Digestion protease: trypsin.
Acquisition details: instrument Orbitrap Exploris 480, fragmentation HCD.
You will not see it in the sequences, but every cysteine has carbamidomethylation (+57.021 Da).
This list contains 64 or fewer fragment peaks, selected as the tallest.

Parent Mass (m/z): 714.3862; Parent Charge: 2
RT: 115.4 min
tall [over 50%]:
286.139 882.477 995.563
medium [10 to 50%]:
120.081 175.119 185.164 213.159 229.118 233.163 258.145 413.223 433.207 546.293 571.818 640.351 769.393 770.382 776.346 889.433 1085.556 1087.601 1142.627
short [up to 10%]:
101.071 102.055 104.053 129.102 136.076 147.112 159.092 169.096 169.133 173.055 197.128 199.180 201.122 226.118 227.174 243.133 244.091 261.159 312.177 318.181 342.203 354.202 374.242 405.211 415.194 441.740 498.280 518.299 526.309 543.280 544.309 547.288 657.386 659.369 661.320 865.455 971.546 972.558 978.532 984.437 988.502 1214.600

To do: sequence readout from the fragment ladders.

The neutral mass is 1426.758 Da for the 2+ precursor at m/z 714.3862.

y ladder, starting at 19.018 for water plus a proton, read from the C-terminus:
y1 175.119: +156.101 = R
y2 312.177: +137.058 = H
y3 413.223: +101.046 = T
y4 526.309: +113.086 = L/I
y5 640.351: +114.042 = N
y6 769.393: +129.042 = E
y7 882.477: +113.084 = L/I
y8 995.563: +113.086 = L/I
y9 1142.627: +147.064 = F
From: last y ion; to: whole peptide (MH+); difference: 285.14 = a gap consistent with E + R, or V + W

b ladder as read from the N-terminus, with a proton (1.007) as the base:
b2 173.055: +172.048 = a gap consistent with D + G
b3 286.139: +113.084 = L/I
b4 433.207: +147.068 = F
b5 546.293: +113.086 = L/I
b6 659.369: +113.076 = L/I

Together the steps give [172.048]LFLLENLTHR, with each open stretch written as its mass. Read L as L or I.

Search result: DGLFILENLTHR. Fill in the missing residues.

DG weighs 172.048, for the gap of 172.048.
Peptide mass: 1426.757 Da (calculated).

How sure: confident
Peak assignments: 175.12 -> y1, 312.18 -> y2, 413.22 -> y3, 526.31 -> y4, 640.35 -> y5, 769.39 -> y6, 882.48 -> y7, 441.74 -> y7++, 995.56 -> y8, 498.28 -> y8++, 1142.63 -> y9, 571.82 -> y9++, 173.06 -> b2, 286.14 -> b3, 433.21 -> b4, 546.29 -> b5, 659.37 -> b6, 865.46 -> y7-NH3, 978.53 -> y8-NH3, 415.19 -> b4-H2O, 258.15 -> a3, 405.21 -> a4, 518.30 -> a5, 199.18 -> internal IL-CO, 227.17 -> internal IL, 233.16 -> internal LF-CO, 243.13 -> internal LE, 244.09 -> internal EN, 261.16 -> internal LF, 318.18 -> internal GLF, 374.24 -> internal LFI, 102.06 -> imm. E, 120.08 -> imm. F